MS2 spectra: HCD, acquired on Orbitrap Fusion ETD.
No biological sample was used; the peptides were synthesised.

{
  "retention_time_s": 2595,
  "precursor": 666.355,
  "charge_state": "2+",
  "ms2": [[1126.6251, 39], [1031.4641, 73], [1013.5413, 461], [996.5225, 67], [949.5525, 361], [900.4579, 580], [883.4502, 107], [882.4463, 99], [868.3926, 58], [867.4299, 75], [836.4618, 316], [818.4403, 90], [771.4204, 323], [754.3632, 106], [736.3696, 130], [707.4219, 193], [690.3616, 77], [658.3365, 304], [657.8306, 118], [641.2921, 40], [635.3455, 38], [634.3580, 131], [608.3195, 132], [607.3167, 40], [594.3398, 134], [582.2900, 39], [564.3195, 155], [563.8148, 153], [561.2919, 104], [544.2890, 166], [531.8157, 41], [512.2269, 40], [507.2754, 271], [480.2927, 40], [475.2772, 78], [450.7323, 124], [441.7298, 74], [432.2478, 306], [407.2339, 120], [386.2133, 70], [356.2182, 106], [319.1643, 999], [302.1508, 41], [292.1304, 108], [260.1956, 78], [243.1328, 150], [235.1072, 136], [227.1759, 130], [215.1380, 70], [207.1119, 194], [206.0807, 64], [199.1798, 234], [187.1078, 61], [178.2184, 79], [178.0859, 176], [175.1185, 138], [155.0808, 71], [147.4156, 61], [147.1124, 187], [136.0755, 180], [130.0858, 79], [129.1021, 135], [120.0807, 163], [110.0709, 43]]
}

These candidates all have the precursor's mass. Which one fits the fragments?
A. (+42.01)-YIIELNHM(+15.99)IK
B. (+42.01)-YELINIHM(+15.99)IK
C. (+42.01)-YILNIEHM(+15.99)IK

(A)

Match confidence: probable, 85%
Peaks accounted for:
  147.11 y1+
  260.20 y2+
  407.23 y3+
  544.29 y4+
  658.34 y5+
  771.42 y6+
  386.21 y6++
  900.46 y7+
  450.73 y7++
  1013.54 y8+
  507.28 y8++
  1126.63 y9+
  563.81 y9++
  206.08 b1+
  319.16 b2+
  432.25 b3+
  561.29 b4+
  129.10 y1-H2O+
  130.09 y1-NH3+
  480.29 y4-CH4SO+
  594.34 y5-CH4SO+
  707.42 y6-CH4SO+
  836.46 y7-CH4SO+
  882.45 y7-H2O+
  441.73 y7-H2O++
  949.55 y8-CH4SO+
  996.52 y8-NH3+
  475.28 y8-CH4SO++
  531.82 y9-CH4SO++
  178.09 a1+
  634.36 parent-CH4SO++
  199.18 internal II-CO
  215.14 internal IE-CO
  227.18 internal II
  243.13 internal IE
  356.22 internal IIE
  512.23 internal LNHM(+15.99)
  110.07 immonium H
  136.08 immonium Y
  564.32 y9++ iso1
  883.45 y7-H2O+ iso1